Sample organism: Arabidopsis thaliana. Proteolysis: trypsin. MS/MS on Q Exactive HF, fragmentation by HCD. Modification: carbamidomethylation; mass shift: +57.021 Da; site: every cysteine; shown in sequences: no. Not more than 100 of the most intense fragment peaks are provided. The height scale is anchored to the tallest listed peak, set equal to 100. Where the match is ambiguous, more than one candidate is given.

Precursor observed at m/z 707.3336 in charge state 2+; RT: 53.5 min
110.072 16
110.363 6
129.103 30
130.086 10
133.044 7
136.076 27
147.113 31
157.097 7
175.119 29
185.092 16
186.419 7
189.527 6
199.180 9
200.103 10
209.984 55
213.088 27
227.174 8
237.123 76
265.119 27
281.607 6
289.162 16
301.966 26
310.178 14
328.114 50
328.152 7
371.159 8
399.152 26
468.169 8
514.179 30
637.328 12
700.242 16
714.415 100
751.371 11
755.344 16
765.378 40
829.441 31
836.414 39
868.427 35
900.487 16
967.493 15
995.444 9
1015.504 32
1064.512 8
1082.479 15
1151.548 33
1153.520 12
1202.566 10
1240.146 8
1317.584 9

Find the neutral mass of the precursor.
Computed: 1412.653 Da. Method: (m/z − 1.00728) × 2.

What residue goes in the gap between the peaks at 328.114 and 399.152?
The interval measures 71.038 and matches alanine (A), residue mass 71.037.

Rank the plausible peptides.
PDDADADPVETIR (prob. 99%)

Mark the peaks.
| m/z | ion |
|---|---|
| 175.119 | y1+ |
| 185.092 | a2+ |
| 213.088 | b2+ |
| 328.114 | b3+ |
| 371.159 | a4+ |
| 399.152 | b4+ |
| 514.179 | b5+ |
| 700.242 | b7+ |
| 714.415 | y6+ |
| 829.441 | y7+ |
| 900.487 | y8+ |
| 1015.504 | y9+ |

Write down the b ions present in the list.
b2, b3, b4, b5 and b7.

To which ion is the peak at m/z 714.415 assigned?
That peak, m/z 714.415, is y6+: the last 6 residues (PVETIR), charge 1+.

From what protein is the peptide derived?
ABC transporter B family member 19 (ABCB19, Q9LJX0), residues 995 to 1007; the same sequence is also encoded elsewhere (other genes: 3).

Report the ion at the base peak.
The peak at m/z 714.415 belongs to y6+, i.e. the last 6 residues (PVETIR), charge 1+.